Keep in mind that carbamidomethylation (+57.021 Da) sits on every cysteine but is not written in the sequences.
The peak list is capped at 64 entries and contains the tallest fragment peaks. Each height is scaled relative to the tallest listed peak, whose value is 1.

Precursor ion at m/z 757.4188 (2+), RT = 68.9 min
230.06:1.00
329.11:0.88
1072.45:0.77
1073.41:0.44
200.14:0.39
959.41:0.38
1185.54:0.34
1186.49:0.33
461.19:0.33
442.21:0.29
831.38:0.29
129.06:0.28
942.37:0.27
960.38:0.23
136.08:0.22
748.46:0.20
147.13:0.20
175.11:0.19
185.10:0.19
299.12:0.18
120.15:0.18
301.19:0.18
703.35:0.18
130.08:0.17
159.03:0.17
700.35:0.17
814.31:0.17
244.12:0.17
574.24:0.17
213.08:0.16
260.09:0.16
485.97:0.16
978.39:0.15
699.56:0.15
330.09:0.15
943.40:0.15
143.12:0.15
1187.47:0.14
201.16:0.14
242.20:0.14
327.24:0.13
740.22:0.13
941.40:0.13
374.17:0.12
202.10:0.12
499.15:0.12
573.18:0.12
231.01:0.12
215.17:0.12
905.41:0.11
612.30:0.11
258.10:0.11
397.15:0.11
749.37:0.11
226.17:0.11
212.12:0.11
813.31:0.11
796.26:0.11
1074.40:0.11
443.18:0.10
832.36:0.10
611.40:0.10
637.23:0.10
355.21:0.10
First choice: DNVILQQEISNLK, probability 99%
Chemical formula: C65H112N18O23; Calculated monoisotopic mass: 1512.8148 Da; Error: +5.5 ppm; Backbone bonds with an ion: 11 of 12; Measured neutral mass: 1512.823 Da
Peak annotations:
129.06 → y1-H2O
147.13 → y1
213.08 → b2-NH3
230.06 → b2
242.20 → y2-H2O
260.09 → y2
301.19 → a3
329.11 → b3
374.17 → y3
442.21 → b4
461.19 → y4
574.24 → y5
703.35 → y6
748.46 → prec-H2O²⁺
831.38 → y7
832.36 → y7+i
941.40 → y8-H2O
959.41 → y8
960.38 → y8+i
1072.45 → y9
1073.41 → y9+i
1185.54 → y10

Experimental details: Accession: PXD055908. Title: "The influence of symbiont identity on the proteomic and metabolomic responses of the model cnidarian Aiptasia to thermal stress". Sample source (organism): Exaiptasia diaphana. Recorded for this sample: material: host tissue fraction (symbionts removed). Proteins were digested with trypsin. MS2 spectra: HCD, acquired on Orbitrap Fusion Lumos. Low-resolution MS/MS; allow 0.5 m/z on fragment masses.